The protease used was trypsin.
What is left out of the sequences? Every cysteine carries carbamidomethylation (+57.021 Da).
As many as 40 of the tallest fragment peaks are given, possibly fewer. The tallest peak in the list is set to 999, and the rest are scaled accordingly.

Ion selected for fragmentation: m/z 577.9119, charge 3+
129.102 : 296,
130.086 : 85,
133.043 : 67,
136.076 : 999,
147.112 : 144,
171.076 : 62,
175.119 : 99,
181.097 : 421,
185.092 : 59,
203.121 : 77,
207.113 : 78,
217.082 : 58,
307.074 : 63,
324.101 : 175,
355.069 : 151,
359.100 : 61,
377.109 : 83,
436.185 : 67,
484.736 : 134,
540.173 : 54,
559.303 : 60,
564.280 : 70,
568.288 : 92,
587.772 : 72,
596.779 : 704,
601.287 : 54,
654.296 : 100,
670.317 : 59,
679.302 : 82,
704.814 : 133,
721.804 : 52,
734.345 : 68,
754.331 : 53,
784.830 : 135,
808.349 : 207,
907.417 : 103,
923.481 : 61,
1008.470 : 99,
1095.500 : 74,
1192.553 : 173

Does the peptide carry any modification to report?
No modifications to list.

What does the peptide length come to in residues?
Its length is 14 residues.

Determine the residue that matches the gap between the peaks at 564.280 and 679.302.
For a gap of 115.022, the match is aspartate (D), with residue mass 115.027.

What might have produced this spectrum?
YCTDPSTVEDKCEK - 0.99

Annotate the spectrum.
147.112 (y1), 436.185 (y3), 564.280 (y4), 679.302 (y5), 808.349 (y6), 907.417 (y7), 1008.470 (y8), 1095.500 (y9), 1192.553 (y10), 596.779 (y10++), 654.296 (y11++), 704.814 (y12++), 784.830 (y13++), 324.101 (b2), 540.173 (b4), 129.102 (y1-H2O), 130.086 (y1-NH3), 587.772 (y10-H2O++), 185.092 (int. PS), 217.082 (int. TD), 359.100 (int. CTD-H2O), 377.109 (int. CTD), 133.043 (C(cam) immonium), 136.076 (Y immonium)

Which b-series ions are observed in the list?
b2 and b4.

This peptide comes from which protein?
Isoform Alpha of Pancreatic secretory granule membrane major glycoprotein GP2 (GP2, P55259-3, Homo sapiens), residues 176 to 189.

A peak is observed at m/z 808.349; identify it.
At m/z 808.349 the ion is y6, which denotes the last 6 residues (EDKCEK), charge 1+.